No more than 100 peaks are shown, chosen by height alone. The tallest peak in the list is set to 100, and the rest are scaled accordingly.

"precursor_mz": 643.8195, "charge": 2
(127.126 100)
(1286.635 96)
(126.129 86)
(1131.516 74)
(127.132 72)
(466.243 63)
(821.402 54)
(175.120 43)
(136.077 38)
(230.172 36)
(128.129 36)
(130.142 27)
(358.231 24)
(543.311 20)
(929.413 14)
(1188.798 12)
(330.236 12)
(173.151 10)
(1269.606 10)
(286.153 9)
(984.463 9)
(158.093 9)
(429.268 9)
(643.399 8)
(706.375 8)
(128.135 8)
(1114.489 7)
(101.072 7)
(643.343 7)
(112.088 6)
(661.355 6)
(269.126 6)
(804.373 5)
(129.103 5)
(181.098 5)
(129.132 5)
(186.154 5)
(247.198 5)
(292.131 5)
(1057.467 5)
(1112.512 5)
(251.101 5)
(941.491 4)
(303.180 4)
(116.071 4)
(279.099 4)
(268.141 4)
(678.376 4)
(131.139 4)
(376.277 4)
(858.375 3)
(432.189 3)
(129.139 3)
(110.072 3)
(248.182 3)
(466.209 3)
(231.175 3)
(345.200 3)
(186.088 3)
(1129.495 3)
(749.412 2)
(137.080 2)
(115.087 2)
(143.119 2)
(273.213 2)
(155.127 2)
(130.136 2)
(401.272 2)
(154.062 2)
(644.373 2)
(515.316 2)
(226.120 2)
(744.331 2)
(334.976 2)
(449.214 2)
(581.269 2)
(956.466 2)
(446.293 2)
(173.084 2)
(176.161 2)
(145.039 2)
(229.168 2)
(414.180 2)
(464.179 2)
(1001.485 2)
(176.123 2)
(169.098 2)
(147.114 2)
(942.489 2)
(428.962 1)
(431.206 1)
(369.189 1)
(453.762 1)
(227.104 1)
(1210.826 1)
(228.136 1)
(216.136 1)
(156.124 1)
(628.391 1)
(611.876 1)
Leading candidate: [TMT6plex]-QANYDYQR (0.99)
Modified residues: a TMT 6/10/11-plex tag on the N-terminus
Molecular formula: C53[13C]4H84N15[15N]O18
Mass error: -0.7 ppm
Bond coverage: 7 of 7
Observed mass: 1285.624 Da
Residues the ladder does not order: none
Peak annotations: 101.072 -> imm Q, 112.088 -> imm R-NH3, 126.129 -> tag reporter, 127.126 -> tag reporter, 127.132 -> tag reporter, 128.129 -> tag reporter, 128.135 -> tag reporter, 129.132 -> tag reporter, 129.139 -> tag reporter, 130.136 -> tag reporter, 130.142 -> tag reporter, 131.139 -> tag reporter, 136.077 -> imm Y, 137.080 -> imm Y M+1, 158.093 -> y1-NH3, 175.120 -> y1, 176.123 -> y1 M+1, 186.088 -> int AN, 230.172 -> intact tag, 231.175 -> intact tag M+1, 279.099 -> int YD, 286.153 -> y2-NH3, 292.131 -> int YQ, 303.180 -> y2, 330.236 -> a1, 358.231 -> b1, 401.272 -> a2, 429.268 -> b2, 449.214 -> y3-NH3, 464.179 -> int ANYD, 466.243 -> y3, 515.316 -> a3, 543.311 -> b3, 581.269 -> y4, 678.376 -> a4, 706.375 -> b4, 744.331 -> y5, 804.373 -> b5-NH3, 821.402 -> b5, 858.375 -> y6, 929.413 -> y7, 956.466 -> a6, 984.463 -> b6, 1112.512 -> b7, 1286.635 -> precursor

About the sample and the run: The origin of the sample is Cupriavidus necator H16. Conditions of this sample: strain: H16; material: cells. The proteins underwent trypsin digestion. Spectra were acquired on Q Exactive. Fragment m/z values are singly charged equivalents where a charge could be assigned, and as recorded otherwise.